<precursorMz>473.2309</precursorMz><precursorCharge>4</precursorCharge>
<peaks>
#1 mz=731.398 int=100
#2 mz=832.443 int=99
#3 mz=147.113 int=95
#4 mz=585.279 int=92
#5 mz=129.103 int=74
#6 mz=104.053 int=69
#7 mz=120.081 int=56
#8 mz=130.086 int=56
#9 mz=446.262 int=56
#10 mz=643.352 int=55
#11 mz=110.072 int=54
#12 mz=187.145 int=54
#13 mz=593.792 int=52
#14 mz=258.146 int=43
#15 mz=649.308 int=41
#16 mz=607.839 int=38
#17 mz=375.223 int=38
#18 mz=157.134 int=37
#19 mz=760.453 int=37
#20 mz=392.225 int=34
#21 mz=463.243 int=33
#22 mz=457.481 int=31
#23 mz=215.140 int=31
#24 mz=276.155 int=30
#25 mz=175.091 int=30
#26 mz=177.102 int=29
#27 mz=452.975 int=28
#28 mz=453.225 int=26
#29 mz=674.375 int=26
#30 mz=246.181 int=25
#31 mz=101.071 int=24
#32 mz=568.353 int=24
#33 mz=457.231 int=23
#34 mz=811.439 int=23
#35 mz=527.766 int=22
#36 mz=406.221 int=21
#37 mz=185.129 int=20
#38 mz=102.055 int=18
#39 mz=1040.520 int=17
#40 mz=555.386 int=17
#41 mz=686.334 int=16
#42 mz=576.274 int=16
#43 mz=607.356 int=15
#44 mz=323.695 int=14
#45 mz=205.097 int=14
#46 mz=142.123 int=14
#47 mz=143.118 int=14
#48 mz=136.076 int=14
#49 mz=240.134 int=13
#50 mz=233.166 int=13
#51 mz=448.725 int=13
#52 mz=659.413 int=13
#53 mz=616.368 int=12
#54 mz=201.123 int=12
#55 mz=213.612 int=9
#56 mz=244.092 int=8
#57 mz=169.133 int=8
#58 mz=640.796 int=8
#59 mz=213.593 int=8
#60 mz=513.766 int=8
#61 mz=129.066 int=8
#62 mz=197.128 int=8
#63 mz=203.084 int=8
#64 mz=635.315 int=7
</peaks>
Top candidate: AFRWLHNEDQM[Oxidation]AVEK
Assignment confidence: 0.99
Modified residues: oxidation on M11 | Formula: C83H124N24O25S | Calculated monoisotopic mass: 1888.8890 Da | Precursor error: +2.9 ppm | Source protein: Transaldolase (Taldo1, Q93092) | Protein positions: 293-307 | Organism: Mus musculus | Order taken from the database: A1-L5
Fragment assignments: y(1) at 147.11, y(2) at 276.16, y(3) at 375.22, y(4) at 446.26, b(5) at 674.38, b(6) at 811.44, b(6)^2 at 406.22, b(7)^2 at 463.24, b(8)^2 at 527.77, b(9)^2 at 585.28, b(10)^2 at 649.31, y(1)-H2O at 129.10, y(1)-NH3 at 130.09, y(2)-H2O at 258.15, y(5)-NH3 at 576.27, b(10)-NH3^2 at 640.80, precursor-CH4SO^4 at 457.23, Q immonium at 101.07, E immonium at 102.06, M immonium at 104.05, H immonium at 110.07, F immonium at 120.08, precursor-CH4SO^4 13C at 457.48

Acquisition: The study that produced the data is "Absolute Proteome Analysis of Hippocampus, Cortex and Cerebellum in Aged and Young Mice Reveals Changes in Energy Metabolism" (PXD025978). The material is from Mus musculus. Sample conditions: strain: C57BL/10J; extract: SDS lysate, MED FASP LysC and trypsin digest. The digest was prepared with trypsin. The measurements used Q Exactive HF as the mass spectrometer and HCD for fragmentation.